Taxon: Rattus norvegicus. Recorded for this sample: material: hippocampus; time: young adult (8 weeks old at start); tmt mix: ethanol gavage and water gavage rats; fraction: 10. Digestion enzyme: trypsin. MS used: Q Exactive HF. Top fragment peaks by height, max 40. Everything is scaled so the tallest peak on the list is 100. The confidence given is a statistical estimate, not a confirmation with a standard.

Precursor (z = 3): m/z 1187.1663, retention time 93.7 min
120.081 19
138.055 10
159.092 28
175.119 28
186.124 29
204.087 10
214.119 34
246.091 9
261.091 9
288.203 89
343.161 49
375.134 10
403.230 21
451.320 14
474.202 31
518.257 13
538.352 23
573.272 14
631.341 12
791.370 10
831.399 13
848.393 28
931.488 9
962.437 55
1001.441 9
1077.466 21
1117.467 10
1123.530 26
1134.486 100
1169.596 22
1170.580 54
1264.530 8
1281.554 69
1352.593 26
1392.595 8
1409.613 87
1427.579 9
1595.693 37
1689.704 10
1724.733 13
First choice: NVEMVEGNQGQMC(+57.02)INMEWGAFGDNGC(+57.02)LDDIR [0.99]
Error: +1.1 ppm
Intensity explained: 81%
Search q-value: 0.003
Protein: Hexokinase-1 (Hk1, P05708)
Organism: Rattus norvegicus
Precursor neutral mass: 3558.477 Da
Order not fixed by the main ion series: N1-V2, E6-Q9, G10-M16
Ions assigned: 1134.486 -> y10; 288.203 -> y2; 1409.613 -> y13; 1281.554 -> y11; 962.437 -> y8; 343.161 -> b3; 1595.693 -> y14; 214.119 -> b2; 474.202 -> b4; 186.124 -> a2; 159.092 -> W immonium; 848.393 -> y7; 175.119 -> y1; 1352.593 -> y12; 1077.466 -> y9; 403.230 -> y3; 120.081 -> F immonium; 573.272 -> b5; 518.257 -> y4; 1724.733 -> y15; 631.341 -> y5; 791.370 -> y6; 375.134 -> int. NME; 1117.467 -> y10-NH3; 261.091 -> int. EM; 246.091 -> int. NM; 1001.441 -> b9; 1392.595 -> y13-NH3; 1264.530 -> y11-NH3